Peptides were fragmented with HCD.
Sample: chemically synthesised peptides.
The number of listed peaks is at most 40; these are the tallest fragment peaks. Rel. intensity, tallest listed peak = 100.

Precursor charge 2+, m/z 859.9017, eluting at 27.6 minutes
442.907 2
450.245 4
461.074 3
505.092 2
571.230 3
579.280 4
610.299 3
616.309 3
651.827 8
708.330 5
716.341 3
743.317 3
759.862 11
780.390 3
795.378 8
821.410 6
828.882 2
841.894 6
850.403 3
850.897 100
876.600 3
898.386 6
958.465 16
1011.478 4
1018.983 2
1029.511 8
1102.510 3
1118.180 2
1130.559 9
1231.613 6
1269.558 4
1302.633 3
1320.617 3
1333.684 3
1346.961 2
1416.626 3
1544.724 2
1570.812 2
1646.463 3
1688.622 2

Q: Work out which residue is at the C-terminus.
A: Arginine, R.

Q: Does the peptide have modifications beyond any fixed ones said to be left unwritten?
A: No, none to report.

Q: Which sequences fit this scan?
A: EASEATTAHLEEFQR
Assignment confidence: secure, 99%

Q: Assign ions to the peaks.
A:
* 450.25 = y3
* 571.23 = b6-H2O
* 579.28 = y4
* 616.31 = y10^2+
* 651.83 = y11^2+
* 708.33 = y5
* 716.34 = y12^2+
* 743.32 = b8-H2O
* 759.86 = y13^2+
* 795.38 = y14^2+
* 821.41 = y6
* 850.90 = precursor-H2O^2+
* 898.39 = b9
* 958.47 = y7
* 1011.48 = b10
* 1029.51 = y8
* 1130.56 = y9
* 1231.61 = y10
* 1269.56 = b12
* 1302.63 = y11
* 1416.63 = b13

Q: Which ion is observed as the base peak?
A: The ion at m/z 850.897 is precursor-H2O^2+, corresponding to the whole peptide after loss of water.

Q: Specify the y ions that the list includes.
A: y3, y4, y5, y6, y7, y8, y9, y10, y11, y12, y13 and y14.